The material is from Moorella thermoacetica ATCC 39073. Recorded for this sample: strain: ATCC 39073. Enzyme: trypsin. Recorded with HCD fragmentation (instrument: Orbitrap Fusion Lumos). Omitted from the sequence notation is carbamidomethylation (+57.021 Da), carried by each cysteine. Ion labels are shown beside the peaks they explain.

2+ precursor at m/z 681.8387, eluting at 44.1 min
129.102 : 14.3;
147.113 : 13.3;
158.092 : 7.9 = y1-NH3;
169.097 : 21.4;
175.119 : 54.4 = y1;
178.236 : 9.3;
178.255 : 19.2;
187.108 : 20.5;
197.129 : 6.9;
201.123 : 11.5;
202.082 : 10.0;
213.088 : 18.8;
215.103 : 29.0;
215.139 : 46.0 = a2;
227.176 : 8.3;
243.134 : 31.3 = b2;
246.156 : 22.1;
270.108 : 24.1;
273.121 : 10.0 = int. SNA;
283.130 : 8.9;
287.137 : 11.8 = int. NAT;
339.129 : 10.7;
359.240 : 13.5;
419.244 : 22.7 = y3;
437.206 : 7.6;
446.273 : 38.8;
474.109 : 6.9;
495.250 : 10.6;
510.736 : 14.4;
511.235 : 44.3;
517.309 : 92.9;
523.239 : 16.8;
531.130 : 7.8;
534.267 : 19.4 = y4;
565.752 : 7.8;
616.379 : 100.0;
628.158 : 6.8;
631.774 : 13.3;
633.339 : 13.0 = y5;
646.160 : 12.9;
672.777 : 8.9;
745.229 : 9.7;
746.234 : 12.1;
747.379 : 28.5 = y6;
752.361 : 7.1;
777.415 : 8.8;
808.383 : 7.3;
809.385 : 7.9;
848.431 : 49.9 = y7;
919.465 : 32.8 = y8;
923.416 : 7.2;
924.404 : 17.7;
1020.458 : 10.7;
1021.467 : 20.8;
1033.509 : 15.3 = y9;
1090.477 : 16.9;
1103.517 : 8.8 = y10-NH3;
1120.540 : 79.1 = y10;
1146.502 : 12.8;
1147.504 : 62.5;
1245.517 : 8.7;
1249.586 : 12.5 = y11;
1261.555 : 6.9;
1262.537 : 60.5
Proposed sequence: LESNATNVDMLR (confidence 0.99)
Modifications: none; Chemical formula: C55H95N17O21S; Calculated monoisotopic mass: 1361.6609 Da; Precursor error: +1.4 ppm; Backbone bonds with an ion: 10 of 11; Source protein: UPF0342 protein Moth_0821 (Moth_0821, Q2RKA1); Position in protein: 30-41; Organism: Moorella thermoacetica; Measured neutral mass: 1361.663 Da; Order taken from the database: M10-L11